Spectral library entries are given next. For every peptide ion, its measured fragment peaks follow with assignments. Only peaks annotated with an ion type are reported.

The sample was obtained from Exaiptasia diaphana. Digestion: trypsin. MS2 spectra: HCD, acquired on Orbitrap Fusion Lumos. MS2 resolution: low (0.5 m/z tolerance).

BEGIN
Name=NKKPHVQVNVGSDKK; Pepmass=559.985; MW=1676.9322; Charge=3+
n	Product m/z	Height	label
1	129.2	100	y1-H2O+
2	147.1	30	y1+
3	243.1	16	b2+
4	275.3	54	y2+
5	416.9	22	b7++
6	466.5	18	b8++
7	523.5	32	b9++
8	534.4	36	y5+
9	554.3	48	prec-H2O+++
10	573.1	13	b10++
11	601.4	13	b11++
12	654.6	52	y12++
13	702.6	40	b13++
14	718.5	21	y13++
15	747.5	30	y7+
16	748.5	16	y7+ 13C
17	846.6	29	y8+
18	847.5	12	y8+ 13C
19	957.6	13	y9-NH3+
20	974.6	24	y9+
END
Match probability: 99%

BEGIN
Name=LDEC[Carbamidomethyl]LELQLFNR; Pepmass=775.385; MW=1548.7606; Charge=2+
n	Product m/z	Height	label
1	120.1	15	F immonium
2	175.1	27	y1+
3	229.2	48	b2+
4	272.2	20	y2-NH3+
5	289.2	23	y2+
6	330.2	12	a3+
7	358.2	23	b3+
8	436.3	41	y3+
9	437.3	14	y3+ 13C
10	518.3	19	b4+
11	532.3	13	y4-NH3+
12	549.4	46	y4+
13	550.4	17	y4+ 13C
14	660.4	14	y5-NH3+
15	677.4	60	y5+
16	678.4	28	y5+ 13C
17	760.4	11	b6+
18	790.5	89	y6+
19	791.5	45	y6+ 13C
20	902.5	13	y7-NH3+
21	919.5	100	y7+
22	920.5	68	y7+ 13C
23	1015.6	10	y8-NH3+
24	1032.6	70	y8+
25	1033.6	52	y8+ 13C
26	1175.6	10	y9-NH3+
27	1192.6	32	y9+
28	1321.8	13	y10+
END
Match probability: 99%

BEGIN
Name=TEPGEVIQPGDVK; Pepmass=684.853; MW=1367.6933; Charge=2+
n	Product m/z	Height	label
1	129.2	100	y1-H2O+
2	147.1	38	y1+
3	203.2	30	a2+
4	228.2	17	y2-H2O+
5	246.2	25	y2+
6	418.3	16	y4+
7	497.3	16	y5-H2O+ or b5-NH3+
8	515.4	82	y5+
9	516.4	25	y5+ 13C
10	570.0	58	y11++
11	643.4	23	y6+
12	756.5	24	y7+
13	855.6	22	y8+
14	1041.6	20	y10+
15	1042.7	17	y10+ 13C
16	1095.6	16	a11+
17	1138.7	25	y11+
END
Match probability: 99%

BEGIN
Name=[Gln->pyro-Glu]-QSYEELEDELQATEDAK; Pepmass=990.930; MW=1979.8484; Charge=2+
n	Product m/z	Height	label
1	129.1	25	y1-H2O+
2	136.1	100	Y immonium
3	147.2	25	y1+
4	199.2	15	b2+
5	218.2	35	y2+
6	316.2	24	y3-NH3+
7	333.2	30	y3+
8	344.2	26	b3-H2O+
9	362.2	35	b3+
10	444.3	13	y4-H2O+
11	462.3	28	y4+
12	491.3	72	b4+
13	492.3	19	b4+ 13C
14	545.3	15	y5-H2O+
15	563.4	56	y5+
16	564.3	17	y5+ 13C
17	602.3	17	b5-H2O+
18	620.2	77	b5+
19	621.3	27	b5+ 13C
20	634.4	77	y6+
21	635.3	23	y6+ 13C
22	715.4	11	b6-H2O+
23	733.4	34	b6+
24	734.4	16	b6+ 13C
25	744.5	14	y7-H2O+
26	762.5	37	y7+
27	763.4	13	y7+ 13C
28	862.4	14	b7+
29	875.5	40	y8+
30	876.5	20	y8+ 13C
31	1004.6	30	y9+
32	1005.5	15	y9+ 13C
33	1119.6	68	y10+
34	1120.6	38	y10+ 13C
35	1230.6	19	y11-H2O+
36	1248.6	68	y11+
37	1249.6	39	y11+ 13C
38	1361.7	30	y12+
39	1362.7	19	y12+ 13C
END
Match probability: 99%

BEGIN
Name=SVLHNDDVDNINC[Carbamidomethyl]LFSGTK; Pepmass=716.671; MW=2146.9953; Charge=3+
n	Product m/z	Height	label
1	120.3	96	F immonium
2	129.2	72	y1-H2O+
3	147.3	32	y1+
4	159.2	41	a2+
5	187.2	31	b2+
6	230.2	27	y2-H2O+
7	392.3	36	y4+
8	539.4	49	y5+
9	652.4	43	y6+
10	666.4	28	b6+
11	781.4	58	b7+
12	782.4	32	b7+ 13C
13	812.5	46	y7+
14	880.5	35	b8+
15	909.5	24	y8-NH3+
16	926.5	100	y8+
17	927.5	44	y8+ 13C
18	995.5	45	b9+
19	996.5	25	b9+ 13C
20	1109.6	61	b10+
21	1110.5	38	b10+ 13C
END
Match probability: 99%